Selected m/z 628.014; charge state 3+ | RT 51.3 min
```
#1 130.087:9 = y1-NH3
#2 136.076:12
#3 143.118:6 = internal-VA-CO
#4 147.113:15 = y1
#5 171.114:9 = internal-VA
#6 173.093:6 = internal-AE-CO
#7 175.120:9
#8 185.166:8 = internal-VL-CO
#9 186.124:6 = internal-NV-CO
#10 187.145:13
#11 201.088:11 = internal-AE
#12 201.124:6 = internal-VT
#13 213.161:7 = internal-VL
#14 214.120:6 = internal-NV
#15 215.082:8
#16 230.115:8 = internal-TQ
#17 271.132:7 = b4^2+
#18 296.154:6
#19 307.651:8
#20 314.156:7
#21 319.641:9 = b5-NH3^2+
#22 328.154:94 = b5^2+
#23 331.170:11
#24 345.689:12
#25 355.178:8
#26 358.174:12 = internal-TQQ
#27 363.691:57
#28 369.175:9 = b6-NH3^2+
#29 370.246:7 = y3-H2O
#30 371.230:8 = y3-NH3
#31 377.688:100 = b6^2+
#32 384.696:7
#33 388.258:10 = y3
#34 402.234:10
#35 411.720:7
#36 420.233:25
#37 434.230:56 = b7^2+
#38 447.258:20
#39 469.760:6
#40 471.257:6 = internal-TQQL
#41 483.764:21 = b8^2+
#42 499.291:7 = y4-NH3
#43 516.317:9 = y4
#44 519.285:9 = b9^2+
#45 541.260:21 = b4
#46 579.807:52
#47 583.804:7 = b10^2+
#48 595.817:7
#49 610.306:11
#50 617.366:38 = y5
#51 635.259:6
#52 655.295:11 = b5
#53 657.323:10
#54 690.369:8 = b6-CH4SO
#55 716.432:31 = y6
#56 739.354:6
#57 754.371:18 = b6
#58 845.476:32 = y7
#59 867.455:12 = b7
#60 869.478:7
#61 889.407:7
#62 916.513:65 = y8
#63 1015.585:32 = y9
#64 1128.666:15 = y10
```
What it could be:
* KM(ox)QHNVLVAEVTQQLK	near certain, 99%
Modifications: oxidation on M2; Elemental formula: C81H140N24O25S; Monoisotopic mass: 1881.0142 Da; Cleavages seen: 11 of 15; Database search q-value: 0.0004; Measured neutral mass: 1881.020 Da; Order taken from the database: K1-H4, Q14-L15

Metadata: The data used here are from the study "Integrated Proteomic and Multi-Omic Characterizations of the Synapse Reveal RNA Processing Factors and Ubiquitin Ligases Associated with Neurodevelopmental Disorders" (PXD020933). Organisms in this study: Homo sapiens and Mus musculus. The sample: material: cortex; genotype: wild type; treatment: immunoprecipitation with anti-CUL3; time: adult; extract: immunoprecipitate. Proteins were subjected to digestion with trypsin. Instrument and fragmentation method: Q Exactive, HCD.